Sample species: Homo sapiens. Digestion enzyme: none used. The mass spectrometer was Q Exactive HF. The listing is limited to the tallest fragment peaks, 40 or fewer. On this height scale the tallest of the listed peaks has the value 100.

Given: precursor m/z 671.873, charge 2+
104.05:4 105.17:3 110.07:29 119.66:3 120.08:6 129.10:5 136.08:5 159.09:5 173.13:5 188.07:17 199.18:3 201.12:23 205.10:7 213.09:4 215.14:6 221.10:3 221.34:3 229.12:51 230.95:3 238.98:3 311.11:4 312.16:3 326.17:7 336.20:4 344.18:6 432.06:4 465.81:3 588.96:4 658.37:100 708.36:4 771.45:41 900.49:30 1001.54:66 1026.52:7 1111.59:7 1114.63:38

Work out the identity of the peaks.
mz,ion
205.10,y1
658.37,y5
771.45,y6
900.49,y7
1001.54,y8
1114.63,y9
229.12,b2
201.12,a2
215.14,int(IT)
326.17,int(EIT-H2O)
344.18,int(EIT)
159.09,Imm-W

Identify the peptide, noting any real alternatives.
1. VEITELPVRTW [almost certain]

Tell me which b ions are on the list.
b2.